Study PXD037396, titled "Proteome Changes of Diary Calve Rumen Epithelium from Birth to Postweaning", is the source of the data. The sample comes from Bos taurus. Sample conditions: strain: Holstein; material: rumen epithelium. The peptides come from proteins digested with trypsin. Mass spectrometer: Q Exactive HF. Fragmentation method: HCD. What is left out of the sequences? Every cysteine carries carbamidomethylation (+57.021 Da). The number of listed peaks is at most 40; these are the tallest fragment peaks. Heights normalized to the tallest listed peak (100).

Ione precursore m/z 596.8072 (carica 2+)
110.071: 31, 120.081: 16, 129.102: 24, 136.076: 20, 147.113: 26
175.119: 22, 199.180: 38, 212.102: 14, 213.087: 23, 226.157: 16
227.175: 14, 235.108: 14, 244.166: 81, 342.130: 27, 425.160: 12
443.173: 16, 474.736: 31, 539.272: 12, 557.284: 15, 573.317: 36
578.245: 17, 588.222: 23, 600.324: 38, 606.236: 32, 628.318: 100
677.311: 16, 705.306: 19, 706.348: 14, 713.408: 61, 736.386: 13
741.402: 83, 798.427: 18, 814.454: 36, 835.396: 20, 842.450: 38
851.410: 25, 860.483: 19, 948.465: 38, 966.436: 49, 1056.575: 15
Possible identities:
1. IIMETIEGMR, probability 0.90
Theoretical neutral mass: 1191.5992 Da; Share of listed intensity explained: 13%; Backbone bonds with an ion: 4 of 9; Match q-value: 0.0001; From protein: Receptor-interacting serine/threonine-protein kinase 1 (RIPK1, A0AAF6DMH7); Position in protein: 118-127; Organism: Bos taurus; Precursor neutral mass: 1191.600 Da
Interpreted peaks: 966.436 -> y8, 199.180 -> a2, 175.119 -> y1, 835.396 -> y7, 706.348 -> y6, 227.175 -> b2